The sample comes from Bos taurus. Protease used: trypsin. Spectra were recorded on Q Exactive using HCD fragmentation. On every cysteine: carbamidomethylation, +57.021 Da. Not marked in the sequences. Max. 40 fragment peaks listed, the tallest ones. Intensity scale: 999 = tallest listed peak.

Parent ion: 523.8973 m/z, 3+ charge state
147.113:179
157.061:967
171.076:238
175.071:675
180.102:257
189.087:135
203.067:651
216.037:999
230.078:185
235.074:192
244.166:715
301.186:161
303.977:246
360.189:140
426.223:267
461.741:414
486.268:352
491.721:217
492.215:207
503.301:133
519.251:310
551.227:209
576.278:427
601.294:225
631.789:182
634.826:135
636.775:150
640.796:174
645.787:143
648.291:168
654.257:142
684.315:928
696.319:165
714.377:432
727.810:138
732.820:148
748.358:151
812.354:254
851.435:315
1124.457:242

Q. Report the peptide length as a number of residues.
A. 14 residues long.

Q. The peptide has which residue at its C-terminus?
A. K = lysine.

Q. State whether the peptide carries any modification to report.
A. No reportable modification.

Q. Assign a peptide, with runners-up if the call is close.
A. SDSENDAHLDNQPK (prob. 99%)

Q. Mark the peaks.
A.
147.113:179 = y1
157.061:967 = unassigned
171.076:238 = unassigned
175.071:675 = a2
180.102:257 = unassigned
189.087:135 = unassigned
203.067:651 = b2
216.037:999 = unassigned
230.078:185 = int(ND)
235.074:192 = unassigned
244.166:715 = y2
301.186:161 = unassigned
303.977:246 = unassigned
360.189:140 = unassigned
426.223:267 = y7²⁺
461.741:414 = y8²⁺
486.268:352 = y4
491.721:217 = unassigned
492.215:207 = unassigned
503.301:133 = unassigned
519.251:310 = y9²⁺
551.227:209 = unassigned
576.278:427 = y10²⁺
601.294:225 = y5
631.789:182 = y11-H2O²⁺
634.826:135 = unassigned
636.775:150 = unassigned
640.796:174 = y11²⁺
645.787:143 = unassigned
648.291:168 = unassigned
654.257:142 = unassigned
684.315:928 = y12²⁺
696.319:165 = unassigned
714.377:432 = y6
727.810:138 = unassigned
732.820:148 = y13-H2O²⁺
748.358:151 = unassigned
812.354:254 = unassigned
851.435:315 = y7
1124.457:242 = unassigned

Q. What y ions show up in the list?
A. y1, y2, y4, y5, y6, y7, y8, y9, y10, y11 and y12.

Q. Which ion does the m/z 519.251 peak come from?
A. Ion: y9²⁺. m/z: 519.251. Corresponds to the last 9 residues (DAHLDNQPK), charge 2+.

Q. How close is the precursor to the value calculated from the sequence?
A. Compared with the calculated m/z (523.8974), the error amounts to -0.1 ppm.